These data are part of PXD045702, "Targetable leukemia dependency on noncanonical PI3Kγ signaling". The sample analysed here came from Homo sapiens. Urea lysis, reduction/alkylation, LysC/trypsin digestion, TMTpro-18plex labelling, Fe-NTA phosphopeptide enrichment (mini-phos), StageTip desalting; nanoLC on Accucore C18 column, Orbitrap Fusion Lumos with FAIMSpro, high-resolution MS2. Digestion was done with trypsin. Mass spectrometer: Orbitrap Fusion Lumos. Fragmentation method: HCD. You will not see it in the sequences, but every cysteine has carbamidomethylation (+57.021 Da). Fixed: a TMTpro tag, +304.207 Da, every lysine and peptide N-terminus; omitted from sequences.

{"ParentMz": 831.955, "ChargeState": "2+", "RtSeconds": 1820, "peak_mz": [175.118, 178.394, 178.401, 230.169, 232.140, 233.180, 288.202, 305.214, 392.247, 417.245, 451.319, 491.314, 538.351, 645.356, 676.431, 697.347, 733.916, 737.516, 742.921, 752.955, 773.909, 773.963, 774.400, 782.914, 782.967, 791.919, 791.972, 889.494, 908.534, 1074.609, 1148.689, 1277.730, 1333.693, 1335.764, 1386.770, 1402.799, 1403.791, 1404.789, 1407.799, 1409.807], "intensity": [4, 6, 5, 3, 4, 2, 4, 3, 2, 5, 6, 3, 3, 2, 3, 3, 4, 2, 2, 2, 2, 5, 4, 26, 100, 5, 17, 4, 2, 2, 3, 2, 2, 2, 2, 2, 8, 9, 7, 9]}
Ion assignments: y1 175.12, y2 288.20, y3 417.25, y5 645.36, b1 737.52, b5-H3PO4 1148.69, b6-H3PO4 1277.73, p-H3PO4++ 782.97, intact tag 305.21
Proposed sequence: KNS[Phospho]LDELR
How sure: 95%
Other candidates: n/a
Modified residues: phosphorylation on S3
Intensity explained: 45%
Bond coverage: 5 of 7
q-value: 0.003
Source protein: CD2-associated protein (CD2AP, Q9Y5K6)
Order not fixed by the main ion series: N2-S3, L4-D5